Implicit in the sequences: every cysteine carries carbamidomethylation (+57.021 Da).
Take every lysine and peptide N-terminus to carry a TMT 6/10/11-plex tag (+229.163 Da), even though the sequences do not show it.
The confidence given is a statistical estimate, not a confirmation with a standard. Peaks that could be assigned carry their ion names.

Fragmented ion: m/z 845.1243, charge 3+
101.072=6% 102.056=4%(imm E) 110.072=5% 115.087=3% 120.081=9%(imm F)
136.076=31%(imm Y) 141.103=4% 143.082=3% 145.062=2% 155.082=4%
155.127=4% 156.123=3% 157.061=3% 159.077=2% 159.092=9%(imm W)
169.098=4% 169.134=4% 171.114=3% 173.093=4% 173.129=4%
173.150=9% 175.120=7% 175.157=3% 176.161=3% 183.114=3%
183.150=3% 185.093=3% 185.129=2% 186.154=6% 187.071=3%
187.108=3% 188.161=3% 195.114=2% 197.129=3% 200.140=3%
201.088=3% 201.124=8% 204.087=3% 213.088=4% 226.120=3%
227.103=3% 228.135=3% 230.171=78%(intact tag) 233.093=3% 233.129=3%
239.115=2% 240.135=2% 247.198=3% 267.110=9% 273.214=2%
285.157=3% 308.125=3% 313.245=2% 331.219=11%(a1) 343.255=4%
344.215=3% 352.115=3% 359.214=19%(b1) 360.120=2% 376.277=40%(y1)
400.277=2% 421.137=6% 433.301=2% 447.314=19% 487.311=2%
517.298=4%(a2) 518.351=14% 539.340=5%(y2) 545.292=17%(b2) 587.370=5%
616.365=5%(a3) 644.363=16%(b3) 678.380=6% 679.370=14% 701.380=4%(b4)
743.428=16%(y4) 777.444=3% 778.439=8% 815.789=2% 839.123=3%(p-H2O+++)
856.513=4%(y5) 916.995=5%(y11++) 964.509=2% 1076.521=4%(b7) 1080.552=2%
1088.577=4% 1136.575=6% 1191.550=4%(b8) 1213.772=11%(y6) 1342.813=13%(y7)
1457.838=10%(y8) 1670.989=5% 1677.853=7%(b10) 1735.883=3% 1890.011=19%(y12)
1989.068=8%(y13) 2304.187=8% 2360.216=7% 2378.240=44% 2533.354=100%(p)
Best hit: EWVGPYDDEKLGFYK
Confidence in the match: 99%
Calculated monoisotopic mass: 2532.3509 Da
Intensity explained: 56%
Bonds covered: 11 of 14
Protein: ABC transporter substrate-binding protein (H16_A3688, Q0K5H6)
Taxon: Cupriavidus necator
Measured neutral mass: 2532.351 Da
Termini: one end was not made by the enzyme
Residues whose order the peaks leave open: P5-D7, G12-F13

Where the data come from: Species: Cupriavidus necator H16. The sample: strain: H16; material: cells. Proteins were digested with trypsin. The instrument used was Q Exactive. Peaks come from MaxQuant's processed lists, in which most multiply charged fragments are given as 1+.